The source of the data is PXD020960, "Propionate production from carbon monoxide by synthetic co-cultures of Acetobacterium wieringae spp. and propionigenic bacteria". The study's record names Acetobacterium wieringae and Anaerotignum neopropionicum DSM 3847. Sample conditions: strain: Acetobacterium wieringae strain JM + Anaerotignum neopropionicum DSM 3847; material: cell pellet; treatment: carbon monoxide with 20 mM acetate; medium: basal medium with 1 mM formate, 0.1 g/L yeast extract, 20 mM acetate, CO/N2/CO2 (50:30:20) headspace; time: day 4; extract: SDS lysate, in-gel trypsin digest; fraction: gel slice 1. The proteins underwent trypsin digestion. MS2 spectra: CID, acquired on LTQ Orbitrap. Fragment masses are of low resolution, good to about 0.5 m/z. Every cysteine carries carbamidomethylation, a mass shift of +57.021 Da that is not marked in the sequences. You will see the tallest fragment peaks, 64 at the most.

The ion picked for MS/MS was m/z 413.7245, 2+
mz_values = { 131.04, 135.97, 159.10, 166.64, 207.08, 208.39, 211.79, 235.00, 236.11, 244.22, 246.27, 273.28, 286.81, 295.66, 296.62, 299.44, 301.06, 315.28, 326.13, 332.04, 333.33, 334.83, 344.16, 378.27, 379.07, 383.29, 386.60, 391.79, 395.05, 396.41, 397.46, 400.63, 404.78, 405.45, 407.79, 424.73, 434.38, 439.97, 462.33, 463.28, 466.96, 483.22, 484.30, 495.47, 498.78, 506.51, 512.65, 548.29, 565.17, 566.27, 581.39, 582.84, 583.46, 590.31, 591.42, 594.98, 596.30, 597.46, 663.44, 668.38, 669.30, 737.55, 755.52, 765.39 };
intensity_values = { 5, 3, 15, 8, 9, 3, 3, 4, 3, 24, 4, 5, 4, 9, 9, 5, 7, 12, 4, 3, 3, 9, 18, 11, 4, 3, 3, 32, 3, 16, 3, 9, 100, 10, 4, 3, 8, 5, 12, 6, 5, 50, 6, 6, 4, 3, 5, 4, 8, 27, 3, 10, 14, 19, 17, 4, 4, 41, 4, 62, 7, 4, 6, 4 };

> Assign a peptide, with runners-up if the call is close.
ASANPAAPK
Posterior probability: 0.99

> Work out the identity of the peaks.
404.78	prec-H2O++
668.38	y7
483.22	y5
597.46	y6
566.27	b7-NH3
244.22	y2
344.16	b4
159.10	b2
583.46	b7
315.28	y3
378.27	y8++
334.83	y7++
669.30	y7 isotope
755.52	y8
131.04	a2
326.13	b4-H2O

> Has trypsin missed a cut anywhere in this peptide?
Count: 0.

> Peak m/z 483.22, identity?
Peak m/z 483.22 -> y5: the last 5 residues (PAAPK), charge 1+.

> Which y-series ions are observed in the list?
y2, y3, y5, y6, y7 and y8.

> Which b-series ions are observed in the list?
b2, b4 and b7.